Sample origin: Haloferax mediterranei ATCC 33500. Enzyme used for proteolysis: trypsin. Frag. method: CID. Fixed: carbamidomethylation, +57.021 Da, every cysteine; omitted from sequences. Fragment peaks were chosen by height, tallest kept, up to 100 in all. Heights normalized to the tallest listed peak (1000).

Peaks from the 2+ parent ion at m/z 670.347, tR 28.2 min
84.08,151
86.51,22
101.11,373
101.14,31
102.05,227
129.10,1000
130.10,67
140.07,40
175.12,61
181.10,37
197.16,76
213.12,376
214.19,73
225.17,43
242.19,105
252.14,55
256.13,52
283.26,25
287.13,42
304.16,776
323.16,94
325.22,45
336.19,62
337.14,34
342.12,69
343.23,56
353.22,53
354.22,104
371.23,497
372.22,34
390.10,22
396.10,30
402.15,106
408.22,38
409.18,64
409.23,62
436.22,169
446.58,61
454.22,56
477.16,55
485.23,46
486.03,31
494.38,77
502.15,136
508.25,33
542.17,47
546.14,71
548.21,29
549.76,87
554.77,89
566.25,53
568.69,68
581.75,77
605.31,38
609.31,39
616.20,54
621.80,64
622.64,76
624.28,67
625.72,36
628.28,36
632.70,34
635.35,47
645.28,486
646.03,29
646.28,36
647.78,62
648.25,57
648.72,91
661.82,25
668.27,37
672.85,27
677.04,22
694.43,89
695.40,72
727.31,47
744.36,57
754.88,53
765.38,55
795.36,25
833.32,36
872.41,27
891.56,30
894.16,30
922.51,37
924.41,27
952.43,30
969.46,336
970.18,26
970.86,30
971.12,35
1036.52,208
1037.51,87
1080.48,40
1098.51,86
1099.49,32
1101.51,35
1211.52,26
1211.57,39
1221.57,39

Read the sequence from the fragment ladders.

With m/z 670.347 and charge 2+, the precursor has a neutral mass of 1338.679 Da.

y series, C-terminal end first, starting from the mass of water plus a proton (19.018):
y1 175.12: +156.10 = R
y2 304.16: +129.04 = E
y? 645.28: +341.12 = a gap, left open
y? 744.36: +99.08 = V
y? 872.41: +128.05 = Q
y? 969.46: +97.05 = P
y? 1098.51: +129.05 = E
y? 1211.57: +113.06 = L/I
Last y ion to MH+: 128.12 = K

b ions in order from the N-terminus, measured from a proton (1.007):
b2 242.19: +241.18 = a mass that would fit K + L/I
b3 371.23: +129.04 = E
b? 695.40: +324.17 = a gap, left open
b? 1036.52: +341.12 = a gap, left open
Mass difference, last b ion to MH+ minus H2O: 285.16 = a mass that would fit E + R, or V + W

From these steps alone: KLEPQV<341.12>ER. Each L may be isoleucine.

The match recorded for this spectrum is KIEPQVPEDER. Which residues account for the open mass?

The gap of 341.12 is PED, calculated 341.122.
Whole peptide: calculated 1338.678 Da, measured 1338.679.

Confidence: near certain
Marked peaks: 304.16 [y_2], 371.23 [b_3], 645.28 [y_5], 101.11 [a_1], 969.46 [y_8], 1036.52 [b_9], 84.08 [imm K-NH3], 242.19 [b_2], 549.76 [y_9^2], 1098.51 [y_9], 214.19 [a_2], 695.40 [b_6], 175.12 [y_1], 744.36 [y_6], 343.23 [a_3], 353.22 [b_3-H2O], 485.23 [y_8^2], 1080.48 [y_9-H2O], 1211.57 [y_10], 952.43 [y_8-NH3], 872.41 [y_7]